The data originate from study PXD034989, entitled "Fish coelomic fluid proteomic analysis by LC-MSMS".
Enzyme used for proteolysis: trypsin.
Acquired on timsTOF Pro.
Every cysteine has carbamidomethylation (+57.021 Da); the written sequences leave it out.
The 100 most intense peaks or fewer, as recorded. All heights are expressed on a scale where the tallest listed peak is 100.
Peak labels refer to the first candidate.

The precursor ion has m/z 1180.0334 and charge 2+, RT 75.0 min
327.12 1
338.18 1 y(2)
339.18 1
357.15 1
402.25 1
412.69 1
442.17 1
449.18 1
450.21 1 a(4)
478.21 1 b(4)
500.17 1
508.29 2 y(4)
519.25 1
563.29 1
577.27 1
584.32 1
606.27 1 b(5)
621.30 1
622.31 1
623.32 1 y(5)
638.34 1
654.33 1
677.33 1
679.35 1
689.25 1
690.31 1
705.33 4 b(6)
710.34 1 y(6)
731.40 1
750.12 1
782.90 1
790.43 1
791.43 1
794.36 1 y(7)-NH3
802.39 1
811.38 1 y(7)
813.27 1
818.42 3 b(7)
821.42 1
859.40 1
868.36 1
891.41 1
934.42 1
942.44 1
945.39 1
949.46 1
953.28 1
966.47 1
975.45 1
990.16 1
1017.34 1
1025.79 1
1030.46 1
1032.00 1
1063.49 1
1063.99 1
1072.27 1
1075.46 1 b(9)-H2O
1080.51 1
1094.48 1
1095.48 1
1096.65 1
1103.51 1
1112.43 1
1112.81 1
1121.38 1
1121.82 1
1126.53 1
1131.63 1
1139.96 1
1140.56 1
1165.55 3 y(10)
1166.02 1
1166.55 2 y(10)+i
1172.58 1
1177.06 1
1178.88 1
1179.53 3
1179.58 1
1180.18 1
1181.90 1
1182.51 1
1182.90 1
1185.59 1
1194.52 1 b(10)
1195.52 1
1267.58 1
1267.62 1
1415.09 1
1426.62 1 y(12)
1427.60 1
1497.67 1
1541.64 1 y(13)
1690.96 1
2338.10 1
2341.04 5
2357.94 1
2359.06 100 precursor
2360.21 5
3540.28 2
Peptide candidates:
* FSGWQVIDCTPQETSDGLYR (90%)
Modified residues: only the fixed ones; Theoretical neutral mass: 2358.0587 Da; Cleavages seen: 11 of 19; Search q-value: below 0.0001